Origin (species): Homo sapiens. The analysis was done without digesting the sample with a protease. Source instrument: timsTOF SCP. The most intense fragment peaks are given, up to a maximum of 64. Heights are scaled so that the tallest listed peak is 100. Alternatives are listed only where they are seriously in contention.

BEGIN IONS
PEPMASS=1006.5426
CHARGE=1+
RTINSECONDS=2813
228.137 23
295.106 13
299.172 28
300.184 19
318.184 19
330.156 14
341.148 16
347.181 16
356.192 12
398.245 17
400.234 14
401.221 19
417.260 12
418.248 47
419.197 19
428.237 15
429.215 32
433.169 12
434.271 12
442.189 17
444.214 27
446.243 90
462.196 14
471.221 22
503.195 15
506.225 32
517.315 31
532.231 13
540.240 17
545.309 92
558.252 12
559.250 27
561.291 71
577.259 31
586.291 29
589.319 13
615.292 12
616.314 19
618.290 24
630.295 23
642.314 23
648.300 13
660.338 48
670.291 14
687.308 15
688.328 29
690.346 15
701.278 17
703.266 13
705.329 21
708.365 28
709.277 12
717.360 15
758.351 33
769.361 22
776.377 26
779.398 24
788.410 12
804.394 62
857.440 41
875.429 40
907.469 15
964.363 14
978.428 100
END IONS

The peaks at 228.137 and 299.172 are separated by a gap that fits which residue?
The distance between the peaks is 71.035, which fits the residue mass of alanine (A), 71.037.

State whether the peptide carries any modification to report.
Modifications to report: none.

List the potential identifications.
1) VQAFVDGSAI: confident, 99%

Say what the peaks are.
mz,ion
228.14,b_2
299.17,b_3
318.18,internal-AFV
418.25,a_4
419.20,internal-FVDG
444.21,y_5-H2O
446.24,b_4
517.32,a_5
545.31,b_5
561.29,y_6
660.34,b_6
690.35,y_7-H2O
708.37,y_7
717.36,b_7
779.40,y_8
804.39,b_8
875.43,b_9